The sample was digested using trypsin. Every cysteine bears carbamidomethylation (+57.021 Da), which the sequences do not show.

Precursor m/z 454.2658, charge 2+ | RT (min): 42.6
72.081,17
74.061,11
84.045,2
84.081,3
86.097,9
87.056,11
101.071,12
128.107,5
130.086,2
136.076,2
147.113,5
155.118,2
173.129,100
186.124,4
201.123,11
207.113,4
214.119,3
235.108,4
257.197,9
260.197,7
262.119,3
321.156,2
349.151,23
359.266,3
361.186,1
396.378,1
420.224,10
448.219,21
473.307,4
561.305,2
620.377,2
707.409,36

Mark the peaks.
147.11 (y(1) +K); 260.20 (y(2) +I); 359.27 (y(3) +V); 473.31 (y(4) +N); 620.38 (y(5) +F); 707.41 (y(6) +S); 201.12 (b(2) +TV); 130.09 (y(1)-NH3); 74.06 (a(1)); 173.13 (a(2)); 186.12 (int. NV-CO); 207.11 (int. SF-CO); 214.12 (int. NV); 235.11 (int. SF); 262.12 (int. FN); 349.15 (int. SFN); 361.19 (int. FNV); 448.22 (int. VSFN); 72.08 (Imm-V); 84.08 (Imm-K-NH3); 86.10 (Imm-L/I); 87.06 (Imm-N)

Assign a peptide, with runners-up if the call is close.
TVSFNVIK
Match confidence: very strong, 99%

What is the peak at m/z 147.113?
m/z 147.113 represents y(1), namely the last residue (K), charge 1+.